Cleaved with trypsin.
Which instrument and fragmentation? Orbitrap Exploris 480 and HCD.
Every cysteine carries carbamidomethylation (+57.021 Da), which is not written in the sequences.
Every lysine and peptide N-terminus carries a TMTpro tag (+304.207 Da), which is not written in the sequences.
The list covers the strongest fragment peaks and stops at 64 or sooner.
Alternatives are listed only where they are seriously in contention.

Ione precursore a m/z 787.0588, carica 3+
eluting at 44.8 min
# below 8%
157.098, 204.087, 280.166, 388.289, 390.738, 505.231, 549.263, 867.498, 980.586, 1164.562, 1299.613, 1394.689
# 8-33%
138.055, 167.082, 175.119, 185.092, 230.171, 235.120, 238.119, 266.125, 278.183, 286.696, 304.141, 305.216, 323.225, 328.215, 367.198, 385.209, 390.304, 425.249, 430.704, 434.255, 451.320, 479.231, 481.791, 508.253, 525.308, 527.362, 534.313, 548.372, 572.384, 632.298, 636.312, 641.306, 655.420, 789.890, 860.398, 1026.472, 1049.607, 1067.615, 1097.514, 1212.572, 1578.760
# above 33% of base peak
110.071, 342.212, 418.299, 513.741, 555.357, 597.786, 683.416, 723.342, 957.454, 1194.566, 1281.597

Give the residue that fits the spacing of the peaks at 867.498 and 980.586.
Measured gap 113.088 versus residue mass 113.084: a match to leucine or isoleucine (L/I).

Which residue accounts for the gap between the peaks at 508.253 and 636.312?
The interval measures 128.059 and matches glutamine (Q), residue mass 128.059.

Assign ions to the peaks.
175.12 → y1 +R
508.25 → y4 +GFE
636.31 → y5 +Q
723.34 → y6 +S
860.40 → y7 +H
430.70 → y7^2+
957.45 → y8 +P
479.23 → y8^2+
418.30 → b1 +L
555.36 → b2 +H
278.18 → b2^2+
683.42 → b3 +Q
342.21 → b3^2+
390.74 → b4^2+ +P
867.50 → b5 +S
434.26 → b5^2+
980.59 → b6 +L
1067.62 → b7 +S
534.31 → b7^2+
1026.47 → y9-H3PO4
513.74 → y9-H3PO4^2+
1097.51 → y10-H3PO4
549.26 → y10-H3PO4^2+
1194.57 → y11-H3PO4
597.79 → y11-H3PO4^2+
1281.60 → y12-H3PO4
641.31 → y12-H3PO4^2+
1394.69 → y13-H3PO4
1578.76 → y15-H3PO4
789.89 → y15-H3PO4^2+
425.25 → b5-H2O^2+
481.79 → b6-H2O^2+
1049.61 → b7-H2O
525.31 → b7-H2O^2+
390.30 → a1
527.36 → a2
655.42 → a3
157.10 → int(PS-CO)
167.08 → int(PS-H2O)
185.09 → int(PS)
235.12 → int(PH)
266.13 → int(HQ)
385.21 → int(PSLS)
110.07 → imm H
305.22 → whole tag

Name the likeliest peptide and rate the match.
LHQPSLSPAS[Phospho]PHSQGFER (secure, 99%)

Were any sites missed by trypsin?
Missed cleavages: none.

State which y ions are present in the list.
y1, y4, y5, y6, y7 and y8.

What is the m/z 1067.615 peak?
The m/z 1067.615 peak is b7, meaning the first 7 residues (LHQPSLS), charge 1+.

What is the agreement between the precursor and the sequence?
The calculated m/z comes out at 787.0554, for an error of +4.4 ppm.